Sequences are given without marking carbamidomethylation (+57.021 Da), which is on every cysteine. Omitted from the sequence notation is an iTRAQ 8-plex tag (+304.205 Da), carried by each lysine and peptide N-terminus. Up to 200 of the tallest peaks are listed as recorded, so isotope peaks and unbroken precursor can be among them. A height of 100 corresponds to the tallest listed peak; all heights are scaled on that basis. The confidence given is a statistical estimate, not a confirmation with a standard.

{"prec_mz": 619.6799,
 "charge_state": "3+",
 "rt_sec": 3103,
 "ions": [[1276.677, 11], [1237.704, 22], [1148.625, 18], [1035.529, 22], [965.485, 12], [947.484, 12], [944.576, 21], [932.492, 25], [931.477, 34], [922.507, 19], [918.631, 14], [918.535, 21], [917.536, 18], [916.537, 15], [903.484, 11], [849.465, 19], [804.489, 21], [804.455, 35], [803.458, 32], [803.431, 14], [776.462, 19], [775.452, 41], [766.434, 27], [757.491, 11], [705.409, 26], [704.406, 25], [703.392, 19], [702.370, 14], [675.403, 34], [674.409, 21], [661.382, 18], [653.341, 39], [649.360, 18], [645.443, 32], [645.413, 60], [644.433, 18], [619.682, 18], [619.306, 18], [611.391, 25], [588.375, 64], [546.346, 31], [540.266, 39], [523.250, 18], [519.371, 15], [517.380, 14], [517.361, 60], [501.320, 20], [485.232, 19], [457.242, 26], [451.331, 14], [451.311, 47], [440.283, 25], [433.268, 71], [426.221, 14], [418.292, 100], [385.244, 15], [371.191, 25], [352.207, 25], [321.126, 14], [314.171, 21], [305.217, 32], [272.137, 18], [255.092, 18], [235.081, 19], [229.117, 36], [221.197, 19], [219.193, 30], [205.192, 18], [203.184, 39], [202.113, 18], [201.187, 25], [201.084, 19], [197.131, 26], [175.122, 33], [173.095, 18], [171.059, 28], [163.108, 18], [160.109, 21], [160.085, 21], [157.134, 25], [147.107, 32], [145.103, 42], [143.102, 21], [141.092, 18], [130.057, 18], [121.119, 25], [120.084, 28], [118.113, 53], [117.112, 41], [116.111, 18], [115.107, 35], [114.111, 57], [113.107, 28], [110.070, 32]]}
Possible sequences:
1) LVQLADM[+15.9949]LLNHNR, 99%
Modified residues: oxidation on M7
Formula: C73[13C]7H137N24[15N]O23S
Calculated mass: 1856.0245 Da
Mass error: -3.6 ppm
Matched intensity: 33%
Cleavages seen: 9 of 12
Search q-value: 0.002
Source protein: Myb-binding protein 1A (Mybbp1a, Q7TPV4)
Precursor neutral mass: 1856.018 Da
Fragment assignments: 110.070 imm(H); 113.107 reporter; 114.111 reporter; 115.107 reporter; 116.111 reporter; 117.112 reporter; 118.113 reporter; 121.119 reporter; 175.122 y(1); 272.137 y(2)-NH3; 418.292 b(1); 426.221 y(3); 457.242 y(7)++; 517.361 b(2); 540.266 y(4); 619.682 p+++; 645.413 b(3); 653.341 y(5); 766.434 y(6); 849.465 y(7)-CH4SO; 944.576 b(6); 1035.529 y(9)-CH4SO; 1148.625 y(10)-CH4SO; 1276.677 y(11)-CH4SO

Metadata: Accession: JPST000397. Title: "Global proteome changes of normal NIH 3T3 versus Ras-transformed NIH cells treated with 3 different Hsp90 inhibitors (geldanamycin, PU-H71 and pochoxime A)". This one is from Mus musculus. Sample details: material: cultured fibroblast cells; time: 24 h treatment; medium: DMEM with 10% fetal bovine serum; mixed in run: normal NIH-3T3 and Ras-transformed NIH-3T3 cells treated with vehicle (DMSO), geldanamycin, PU-H71 or pochoxime A. The protease used was trypsin. The instrument used was TripleTOF 5600.